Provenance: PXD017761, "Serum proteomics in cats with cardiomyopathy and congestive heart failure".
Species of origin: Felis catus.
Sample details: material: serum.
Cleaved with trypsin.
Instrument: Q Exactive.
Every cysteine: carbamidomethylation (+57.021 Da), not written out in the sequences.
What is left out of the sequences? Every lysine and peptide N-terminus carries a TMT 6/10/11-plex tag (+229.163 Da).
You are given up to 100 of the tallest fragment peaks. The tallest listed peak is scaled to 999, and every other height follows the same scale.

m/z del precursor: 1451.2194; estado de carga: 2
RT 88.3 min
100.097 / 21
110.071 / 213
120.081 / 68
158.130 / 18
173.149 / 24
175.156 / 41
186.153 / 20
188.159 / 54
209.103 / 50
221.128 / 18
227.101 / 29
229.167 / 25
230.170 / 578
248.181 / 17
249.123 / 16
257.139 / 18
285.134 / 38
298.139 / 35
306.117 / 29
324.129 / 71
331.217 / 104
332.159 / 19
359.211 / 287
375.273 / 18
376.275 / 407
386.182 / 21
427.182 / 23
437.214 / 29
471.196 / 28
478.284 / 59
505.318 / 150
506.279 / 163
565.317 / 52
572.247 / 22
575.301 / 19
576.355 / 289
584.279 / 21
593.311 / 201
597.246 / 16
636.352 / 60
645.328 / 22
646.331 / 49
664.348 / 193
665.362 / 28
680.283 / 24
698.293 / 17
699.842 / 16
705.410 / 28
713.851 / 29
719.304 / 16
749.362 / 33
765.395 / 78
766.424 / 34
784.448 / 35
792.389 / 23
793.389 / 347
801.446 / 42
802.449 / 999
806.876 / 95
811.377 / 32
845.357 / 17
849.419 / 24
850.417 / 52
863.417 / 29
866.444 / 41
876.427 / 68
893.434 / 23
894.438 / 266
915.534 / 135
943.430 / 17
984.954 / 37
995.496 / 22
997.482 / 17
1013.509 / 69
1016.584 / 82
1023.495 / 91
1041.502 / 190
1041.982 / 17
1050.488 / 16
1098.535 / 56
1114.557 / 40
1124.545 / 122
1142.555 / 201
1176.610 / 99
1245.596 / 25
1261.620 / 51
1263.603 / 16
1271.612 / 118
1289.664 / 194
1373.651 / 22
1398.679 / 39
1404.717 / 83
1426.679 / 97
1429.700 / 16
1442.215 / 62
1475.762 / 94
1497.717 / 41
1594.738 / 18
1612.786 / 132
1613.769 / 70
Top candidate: EFSAETFTFHADLCTLPEAEK
Probability correct: 99%
Modifications: only the fixed ones
Molecular formula: C125[13C]8H199N27[15N]2O41S
Precursor error: -2.3 ppm
Bond coverage: 18 of 20
Protein match: Albumin (ALB, P49064)
Protein positions: 525-545
Precursor neutral mass: 2900.424 Da
Stretches of unproven order: F9-H10, P17-E18
Labelled peaks: {"y1": 376.275, "y2": 505.318, "y3": 576.355, "y5": 802.449, "y6": 915.534, "y7": 1016.584, "y8": 1176.610, "y10": 1404.717, "y11": 1475.762, "b1": 359.211, "b2": 506.279, "b3": 593.311, "b4": 664.348, "b5": 793.389, "b6": 894.438, "b7": 1041.502, "b8": 1142.555, "b10": 1426.679, "b11": 1497.717, "b11^2+": 749.362, "b12^2+": 806.876, "b13^2+": 863.417, "b14^2+": 943.430, "b16^2+": 1050.488, "y15-H2O^2+": 995.496, "b3-H2O": 575.301, "b4-H2O": 646.331, "b6-H2O": 876.427, "b7-H2O": 1023.495, "b8-H2O": 1124.545, "b9-H2O": 1271.612, "b12-H2O": 1594.738, "b15-H2O^2+": 984.954, "a1": 331.217, "a2": 478.284, "a3": 565.317, "a4": 636.352, "a5": 765.395, "a6": 866.444, "a7": 1013.509, "a8": 1114.557, "a10": 1398.679, "parent-H2O^2+": 1442.215, "internal HA": 209.103, "internal TF-CO": 221.128, "internal PE": 227.101, "internal TF": 249.123, "internal FH-CO": 257.139, "internal FH": 285.134, "internal PEA": 298.139, "internal HAD": 324.129, "internal TFH": 386.182, "internal PEAE": 427.182, "internal HADL": 437.214, "internal FHAD": 471.196, "H immonium": 110.071, "F immonium": 120.081, "whole tag": 230.170}